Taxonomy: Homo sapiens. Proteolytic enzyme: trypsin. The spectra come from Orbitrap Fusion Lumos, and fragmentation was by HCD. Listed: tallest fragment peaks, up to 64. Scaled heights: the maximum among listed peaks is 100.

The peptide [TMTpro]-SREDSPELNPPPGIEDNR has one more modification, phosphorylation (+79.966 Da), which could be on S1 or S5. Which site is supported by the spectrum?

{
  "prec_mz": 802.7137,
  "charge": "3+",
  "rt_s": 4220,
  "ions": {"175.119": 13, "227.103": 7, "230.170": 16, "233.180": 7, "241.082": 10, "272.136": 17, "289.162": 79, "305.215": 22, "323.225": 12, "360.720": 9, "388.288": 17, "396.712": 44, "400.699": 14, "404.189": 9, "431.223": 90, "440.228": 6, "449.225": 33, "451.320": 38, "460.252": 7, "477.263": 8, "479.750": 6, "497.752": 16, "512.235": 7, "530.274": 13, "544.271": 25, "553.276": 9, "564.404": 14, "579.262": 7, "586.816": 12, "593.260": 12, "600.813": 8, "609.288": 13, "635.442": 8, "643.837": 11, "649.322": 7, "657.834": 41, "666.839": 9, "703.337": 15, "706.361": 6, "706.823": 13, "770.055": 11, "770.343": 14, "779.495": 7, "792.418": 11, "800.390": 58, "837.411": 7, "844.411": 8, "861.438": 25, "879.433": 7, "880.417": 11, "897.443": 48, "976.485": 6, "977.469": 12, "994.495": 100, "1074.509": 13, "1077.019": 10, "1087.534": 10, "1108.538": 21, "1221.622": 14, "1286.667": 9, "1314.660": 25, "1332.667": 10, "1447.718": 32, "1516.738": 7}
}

The site is S5: [TMTpro]-SREDS[Phospho]PELNPPPGIEDNR. Localization to S5 is in line with b4^2 at 396.712 and b4 at 792.418; localization to S1 is not.

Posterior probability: 0.99
Assigned peaks:
- 994.495: y9
- 431.223: b5-H3PO4^2
- 289.162: y2
- 800.390: y7
- 897.443: y8
- 396.712: b4^2
- 657.834: b9-H3PO4^2
- 449.225: y8^2
- 1447.718: y13
- 861.438: b5-H3PO4
- 544.271: b7-H3PO4^2
- 1314.660: b9-H3PO4
- 305.215: whole tag
- 1108.538: y10
- 272.136: y2-NH3
- 497.752: y9^2
- 703.337: y6
- 400.699: y7^2
- 1221.622: y11
- 175.119: y1
- 706.823: b9^2
- 609.288: int(PPGIED)
- 977.469: y9-NH3
- 593.260: b7^2
- 770.055: prec-H3PO4^3
- 880.417: y8-NH3
- 792.418: b4
- 1087.534: b7-H3PO4
- 404.189: y3
- 600.813: b8-H3PO4^2
- 512.235: int(PGIED)
- 227.103: int(PE)
- 879.433: y8-H2O
- 1516.738: y14-H3PO4
- 976.485: y9-H2O
- 479.750: b6-H3PO4^2
- 706.361: b10-H3PO4^2